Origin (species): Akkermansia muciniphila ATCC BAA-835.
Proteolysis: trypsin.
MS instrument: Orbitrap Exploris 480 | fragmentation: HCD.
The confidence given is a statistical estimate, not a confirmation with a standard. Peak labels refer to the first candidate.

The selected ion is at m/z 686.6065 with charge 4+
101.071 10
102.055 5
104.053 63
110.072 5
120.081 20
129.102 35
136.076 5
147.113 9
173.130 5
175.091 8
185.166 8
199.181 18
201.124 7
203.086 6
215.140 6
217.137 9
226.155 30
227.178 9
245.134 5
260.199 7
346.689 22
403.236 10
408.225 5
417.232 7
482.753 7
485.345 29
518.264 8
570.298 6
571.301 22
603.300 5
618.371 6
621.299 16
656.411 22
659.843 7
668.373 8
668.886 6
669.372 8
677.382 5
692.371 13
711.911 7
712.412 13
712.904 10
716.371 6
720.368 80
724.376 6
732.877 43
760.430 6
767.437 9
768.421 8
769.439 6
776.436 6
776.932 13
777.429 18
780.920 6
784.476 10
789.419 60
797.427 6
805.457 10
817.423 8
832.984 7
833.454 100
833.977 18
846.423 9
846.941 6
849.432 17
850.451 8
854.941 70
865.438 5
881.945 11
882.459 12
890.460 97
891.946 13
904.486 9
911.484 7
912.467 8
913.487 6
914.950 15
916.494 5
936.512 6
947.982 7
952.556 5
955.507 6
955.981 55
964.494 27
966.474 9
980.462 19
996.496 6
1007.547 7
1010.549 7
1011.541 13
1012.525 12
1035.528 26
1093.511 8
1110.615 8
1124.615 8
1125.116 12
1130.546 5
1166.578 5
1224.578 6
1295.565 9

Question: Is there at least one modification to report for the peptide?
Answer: No, there is none to report.

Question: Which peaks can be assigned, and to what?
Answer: 833.45 b7, 890.46 y15++, 720.37 b6, 854.94 y14++, 104.05 immonium M, 789.42 y13++, 955.98 y16++, 732.88 y12++, 129.10 y1-H2O, 226.16 internal PK, 485.35 y4, 964.49 b8, 1035.53 b9, 656.41 y6, 120.08 immonium F, 980.46 b16++, 849.43 b14++, 621.30 b5, 914.95 b15++, 692.37 a6, 1012.53 y17++, 881.95 y15-NH3++, 784.48 y7, 101.07 immonium Q, 805.46 a7, 147.11 y1, 217.14 internal LM-CO, 767.44 y7-NH3, 846.42 y14-NH3++, 518.26 b9++, 175.09 internal MA-CO, 417.23 b7++, 482.75 b8++, 260.20 y2, 203.09 internal MA, 570.30 y14+++, 245.13 internal LM, 1166.58 b10, 408.23 b7-H2O++, 102.06 immonium E

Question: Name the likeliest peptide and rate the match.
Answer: TFRESVLMAMIFRDMMQGNPKLK (99%)

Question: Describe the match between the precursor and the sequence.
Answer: That is an error of +4.6 ppm, since the calculated m/z is 686.6033.

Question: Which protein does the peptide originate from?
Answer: L-fucose isomerase (fucI, B2UN39), residues 258 to 280.